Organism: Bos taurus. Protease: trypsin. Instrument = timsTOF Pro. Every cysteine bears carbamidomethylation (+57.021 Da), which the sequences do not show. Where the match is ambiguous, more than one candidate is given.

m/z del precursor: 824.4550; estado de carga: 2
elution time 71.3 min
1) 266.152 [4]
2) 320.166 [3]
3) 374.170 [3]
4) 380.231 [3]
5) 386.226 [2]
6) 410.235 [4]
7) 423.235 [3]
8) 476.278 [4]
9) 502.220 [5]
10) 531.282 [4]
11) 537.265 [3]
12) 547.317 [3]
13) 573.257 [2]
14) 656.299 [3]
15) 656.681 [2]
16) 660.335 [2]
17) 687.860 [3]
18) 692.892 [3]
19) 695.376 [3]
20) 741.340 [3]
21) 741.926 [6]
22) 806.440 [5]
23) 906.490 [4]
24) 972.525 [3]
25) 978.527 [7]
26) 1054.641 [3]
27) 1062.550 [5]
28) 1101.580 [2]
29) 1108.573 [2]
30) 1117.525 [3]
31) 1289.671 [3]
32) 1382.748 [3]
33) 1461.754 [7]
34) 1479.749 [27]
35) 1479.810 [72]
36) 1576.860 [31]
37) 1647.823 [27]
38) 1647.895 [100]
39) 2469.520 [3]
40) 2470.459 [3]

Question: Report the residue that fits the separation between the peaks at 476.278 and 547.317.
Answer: The separation is 71.039, consistent with alanine (A) at residue mass 71.037.

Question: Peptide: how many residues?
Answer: The peptide has 15 residues.

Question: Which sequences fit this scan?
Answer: APPPIAQSLLEQEVR, 0.99

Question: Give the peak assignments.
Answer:
ion	m/z
y4	531.28
y5	660.34
y9	1101.58
y12	1382.75
y13	1479.81
y14	1576.86
b3	266.15
b5	476.28
b6	547.32
parent	1647.90
internal PIAQ	410.24

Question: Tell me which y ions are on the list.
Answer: y4, y5, y9, y12, y13 and y14.